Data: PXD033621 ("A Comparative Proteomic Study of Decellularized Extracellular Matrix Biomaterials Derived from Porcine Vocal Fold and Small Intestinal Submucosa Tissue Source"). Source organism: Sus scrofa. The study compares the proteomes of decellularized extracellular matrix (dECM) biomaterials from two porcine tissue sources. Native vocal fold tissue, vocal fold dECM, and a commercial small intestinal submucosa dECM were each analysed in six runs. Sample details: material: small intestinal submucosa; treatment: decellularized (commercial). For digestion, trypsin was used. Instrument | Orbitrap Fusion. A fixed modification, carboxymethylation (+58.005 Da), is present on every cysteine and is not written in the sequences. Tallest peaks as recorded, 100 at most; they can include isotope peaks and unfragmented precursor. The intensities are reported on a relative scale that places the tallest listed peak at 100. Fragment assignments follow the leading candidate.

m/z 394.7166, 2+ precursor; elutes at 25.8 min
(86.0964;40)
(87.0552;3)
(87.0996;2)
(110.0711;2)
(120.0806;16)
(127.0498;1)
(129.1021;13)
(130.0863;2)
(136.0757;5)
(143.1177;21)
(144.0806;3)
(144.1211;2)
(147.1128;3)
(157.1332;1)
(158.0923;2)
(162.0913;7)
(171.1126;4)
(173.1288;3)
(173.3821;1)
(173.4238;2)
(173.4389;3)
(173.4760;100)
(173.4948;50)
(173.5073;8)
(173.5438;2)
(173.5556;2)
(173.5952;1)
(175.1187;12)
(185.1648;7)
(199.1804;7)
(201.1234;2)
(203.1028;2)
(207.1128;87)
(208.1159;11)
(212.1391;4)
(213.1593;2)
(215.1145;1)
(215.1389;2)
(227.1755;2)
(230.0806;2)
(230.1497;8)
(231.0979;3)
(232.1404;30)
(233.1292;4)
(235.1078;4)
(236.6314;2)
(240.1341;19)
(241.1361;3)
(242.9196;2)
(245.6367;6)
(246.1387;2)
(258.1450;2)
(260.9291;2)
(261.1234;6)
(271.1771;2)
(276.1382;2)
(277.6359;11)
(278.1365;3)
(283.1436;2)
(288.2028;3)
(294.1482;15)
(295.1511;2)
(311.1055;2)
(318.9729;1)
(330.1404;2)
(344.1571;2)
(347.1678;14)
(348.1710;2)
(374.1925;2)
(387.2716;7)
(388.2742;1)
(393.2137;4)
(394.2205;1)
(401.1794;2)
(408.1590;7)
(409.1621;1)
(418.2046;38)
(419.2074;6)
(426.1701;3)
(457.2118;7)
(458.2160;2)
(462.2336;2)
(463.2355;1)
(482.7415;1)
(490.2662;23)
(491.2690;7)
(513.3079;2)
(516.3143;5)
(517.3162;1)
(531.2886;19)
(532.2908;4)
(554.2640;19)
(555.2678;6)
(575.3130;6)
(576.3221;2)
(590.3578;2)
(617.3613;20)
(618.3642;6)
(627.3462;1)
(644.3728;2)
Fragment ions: 175.12 [y1+ +R]; 232.14 [y2+ +G]; 347.17 [y3+ +N[Deamidated]]; 418.20 [y4+ +A]; 531.29 [y5+ +L]; 644.37 [y6+ +L]; 258.15 [b3+ +GSL]; 158.09 [y1-NH3+]; 215.11 [y2-NH3+]; 330.14 [y3-NH3+]; 401.18 [y4-NH3+]; 627.35 [y6-NH3+]; 127.05 [b2-H2O+]; 240.13 [b3-H2O+]; 230.15 [a3+]; 86.10 [imm(L/I)]; 87.10 [imm(L/I) M+1]; 241.14 [b3-H2O+ M+1]; 348.17 [y3+ M+1]; 419.21 [y4+ M+1]; 532.29 [y5+ M+1]
Call: GSLLAN[Deamidated]GR - firm, 99%
Mods: deamidation on N6
Formula: C32H57N11O12
Theoretical neutral mass: 787.4188 Da
Precursor error: -0.2 ppm
Intensity explained: 26%
Neutral mass: 787.419 Da